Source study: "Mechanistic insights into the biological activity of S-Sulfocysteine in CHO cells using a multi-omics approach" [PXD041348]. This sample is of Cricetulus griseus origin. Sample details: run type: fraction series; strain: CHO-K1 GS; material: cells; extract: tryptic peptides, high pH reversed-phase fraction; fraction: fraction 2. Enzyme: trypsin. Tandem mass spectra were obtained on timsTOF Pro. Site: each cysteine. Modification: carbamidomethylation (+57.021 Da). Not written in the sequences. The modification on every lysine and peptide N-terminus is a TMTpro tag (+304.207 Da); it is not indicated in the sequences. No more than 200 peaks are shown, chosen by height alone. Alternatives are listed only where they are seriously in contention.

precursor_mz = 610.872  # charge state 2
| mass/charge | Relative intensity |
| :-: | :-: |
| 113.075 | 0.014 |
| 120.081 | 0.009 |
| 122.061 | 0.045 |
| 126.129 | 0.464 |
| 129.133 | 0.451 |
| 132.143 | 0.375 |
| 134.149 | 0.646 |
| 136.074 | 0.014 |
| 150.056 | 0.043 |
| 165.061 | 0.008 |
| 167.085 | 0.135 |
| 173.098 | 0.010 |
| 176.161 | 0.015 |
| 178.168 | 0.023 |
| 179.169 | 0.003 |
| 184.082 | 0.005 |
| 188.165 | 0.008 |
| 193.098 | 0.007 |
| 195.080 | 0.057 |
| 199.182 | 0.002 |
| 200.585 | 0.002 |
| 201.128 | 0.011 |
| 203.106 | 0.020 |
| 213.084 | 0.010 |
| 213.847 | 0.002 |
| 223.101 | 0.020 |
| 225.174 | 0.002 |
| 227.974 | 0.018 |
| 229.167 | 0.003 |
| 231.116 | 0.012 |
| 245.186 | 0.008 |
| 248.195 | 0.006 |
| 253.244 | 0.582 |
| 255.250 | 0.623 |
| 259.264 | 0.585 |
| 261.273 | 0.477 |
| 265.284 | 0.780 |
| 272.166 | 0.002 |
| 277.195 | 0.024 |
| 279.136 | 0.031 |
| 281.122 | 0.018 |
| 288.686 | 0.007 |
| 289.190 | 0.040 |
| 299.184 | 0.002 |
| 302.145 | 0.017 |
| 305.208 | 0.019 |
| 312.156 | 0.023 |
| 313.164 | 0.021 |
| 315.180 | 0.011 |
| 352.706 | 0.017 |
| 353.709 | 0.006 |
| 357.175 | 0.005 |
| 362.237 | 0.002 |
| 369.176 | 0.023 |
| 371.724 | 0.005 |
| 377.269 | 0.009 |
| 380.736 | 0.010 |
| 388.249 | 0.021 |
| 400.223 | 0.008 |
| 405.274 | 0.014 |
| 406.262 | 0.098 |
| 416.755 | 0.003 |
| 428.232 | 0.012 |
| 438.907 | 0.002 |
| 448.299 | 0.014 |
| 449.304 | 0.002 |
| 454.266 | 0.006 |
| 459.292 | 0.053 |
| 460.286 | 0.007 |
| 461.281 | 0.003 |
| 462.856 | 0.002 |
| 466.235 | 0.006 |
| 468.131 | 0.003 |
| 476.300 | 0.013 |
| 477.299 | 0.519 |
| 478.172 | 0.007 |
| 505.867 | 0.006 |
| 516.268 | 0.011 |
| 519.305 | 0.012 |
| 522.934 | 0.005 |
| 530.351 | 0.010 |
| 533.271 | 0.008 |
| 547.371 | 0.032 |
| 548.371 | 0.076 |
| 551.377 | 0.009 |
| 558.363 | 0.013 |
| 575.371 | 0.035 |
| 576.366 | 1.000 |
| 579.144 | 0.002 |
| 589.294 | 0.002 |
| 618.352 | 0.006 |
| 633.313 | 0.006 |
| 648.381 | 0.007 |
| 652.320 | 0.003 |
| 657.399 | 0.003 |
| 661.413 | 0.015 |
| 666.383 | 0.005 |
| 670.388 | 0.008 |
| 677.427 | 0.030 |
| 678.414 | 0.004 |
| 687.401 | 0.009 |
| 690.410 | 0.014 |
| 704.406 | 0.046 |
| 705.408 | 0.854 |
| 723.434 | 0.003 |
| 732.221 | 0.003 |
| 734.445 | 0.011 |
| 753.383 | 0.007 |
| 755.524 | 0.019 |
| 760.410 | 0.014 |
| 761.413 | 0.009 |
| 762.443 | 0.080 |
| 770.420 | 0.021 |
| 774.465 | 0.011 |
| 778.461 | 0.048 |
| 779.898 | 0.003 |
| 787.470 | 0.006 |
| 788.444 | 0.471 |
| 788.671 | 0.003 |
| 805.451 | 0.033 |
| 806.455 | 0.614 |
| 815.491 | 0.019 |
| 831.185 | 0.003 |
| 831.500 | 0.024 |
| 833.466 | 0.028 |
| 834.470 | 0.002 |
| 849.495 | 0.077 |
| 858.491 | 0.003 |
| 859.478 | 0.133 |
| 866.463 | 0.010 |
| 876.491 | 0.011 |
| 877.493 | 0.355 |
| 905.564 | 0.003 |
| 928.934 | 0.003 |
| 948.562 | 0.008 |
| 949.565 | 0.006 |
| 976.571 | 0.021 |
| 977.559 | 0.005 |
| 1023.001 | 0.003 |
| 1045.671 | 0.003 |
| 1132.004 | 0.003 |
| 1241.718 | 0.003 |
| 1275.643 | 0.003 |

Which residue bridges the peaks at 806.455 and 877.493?
That is a gap of 71.038, so it matches alanine (A) (residue mass 71.037).

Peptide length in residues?
It has 9 residues.

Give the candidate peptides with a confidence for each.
{"TAVETAVLL": "99%"}

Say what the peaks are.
{"245.186": "y2", "815.491": "y8", "406.262": "b1", "477.299": "b2", "576.366": "b3", "705.408": "b4", "806.455": "b5", "877.493": "b6", "976.571": "b7", "459.292": "b2-H2O", "558.363": "b3-H2O", "687.401": "b4-H2O", "788.444": "b5-H2O", "859.478": "b6-H2O", "548.371": "a3", "778.461": "a5", "849.495": "a6", "948.562": "a7", "126.129": "reporter", "129.133": "reporter", "132.143": "reporter", "134.149": "reporter", "949.565": "a7 13C"}

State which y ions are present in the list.
y2 and y8.